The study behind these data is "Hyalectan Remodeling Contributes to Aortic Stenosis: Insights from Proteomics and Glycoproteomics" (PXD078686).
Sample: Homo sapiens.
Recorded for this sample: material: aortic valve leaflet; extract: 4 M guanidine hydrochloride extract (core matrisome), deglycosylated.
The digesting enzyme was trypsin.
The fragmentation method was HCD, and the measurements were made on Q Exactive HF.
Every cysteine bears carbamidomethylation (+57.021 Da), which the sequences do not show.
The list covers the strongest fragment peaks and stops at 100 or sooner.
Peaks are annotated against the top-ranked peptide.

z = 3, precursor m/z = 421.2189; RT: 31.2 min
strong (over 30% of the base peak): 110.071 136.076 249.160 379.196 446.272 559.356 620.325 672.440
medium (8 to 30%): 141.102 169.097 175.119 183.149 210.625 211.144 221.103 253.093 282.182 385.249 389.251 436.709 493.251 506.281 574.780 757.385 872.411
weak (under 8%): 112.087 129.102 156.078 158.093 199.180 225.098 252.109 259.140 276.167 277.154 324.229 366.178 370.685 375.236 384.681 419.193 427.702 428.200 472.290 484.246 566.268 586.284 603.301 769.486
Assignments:
y1	175.119
y6	872.411
y6^2	436.709
y7^2	493.251
y8^2	574.780
b2	277.154
y1-NH3	158.093
y5-NH3^2	384.681
y6-H2O^2	427.702
y6-NH3^2	428.200
y7-H2O^2	484.246
y8-NH3^2	566.268
b2-H2O	259.140
a2	249.160
immonium R-NH3	112.087
immonium Y	136.076
Ranking:
1) LYLSYFNWR, tentative
Likely interfering peptide: APIIAVTR [z=2] - b2 169.097, y2 276.167, b3 282.182, y3 375.236, y4 446.272, y5 559.356, y6 672.440